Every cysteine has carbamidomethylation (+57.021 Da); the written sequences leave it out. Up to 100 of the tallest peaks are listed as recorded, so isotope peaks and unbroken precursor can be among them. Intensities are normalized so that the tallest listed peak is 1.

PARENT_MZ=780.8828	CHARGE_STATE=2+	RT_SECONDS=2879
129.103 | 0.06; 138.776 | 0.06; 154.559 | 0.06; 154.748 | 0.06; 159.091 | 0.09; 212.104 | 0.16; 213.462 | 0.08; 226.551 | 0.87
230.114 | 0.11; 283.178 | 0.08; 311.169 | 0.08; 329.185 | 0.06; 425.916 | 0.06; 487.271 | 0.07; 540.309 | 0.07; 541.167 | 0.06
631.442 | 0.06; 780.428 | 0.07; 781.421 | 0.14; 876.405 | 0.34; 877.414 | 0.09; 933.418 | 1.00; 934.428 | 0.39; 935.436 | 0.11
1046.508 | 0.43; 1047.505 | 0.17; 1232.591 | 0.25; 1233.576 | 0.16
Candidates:
1. AASVWLGPTCNTQR: 90%
Modified residues: only the fixed ones | Calculated monoisotopic mass: 1559.7515 Da | Precursor mass error: -0.3 ppm | Cleavages seen: 5 of 13 | Precursor neutral mass: 1559.751 Da
Peak annotations: 933.418 y8 | 1046.508 y9 | 934.428 y8 M+1 | 876.405 y7 | 1232.591 y10 | 1047.505 y9 M+1 | 212.104 b3-H2O | 230.114 b3 | 935.436 y8 M+2 | 159.091 immonium W | 877.414 y7 M+1 | 311.169 b4-H2O | 329.185 b4

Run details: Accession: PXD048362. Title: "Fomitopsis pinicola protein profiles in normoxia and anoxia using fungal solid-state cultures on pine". Organism: Fomitopsis pinicola. Proteins were digested with trypsin. The instrument was Orbitrap Exploris 480.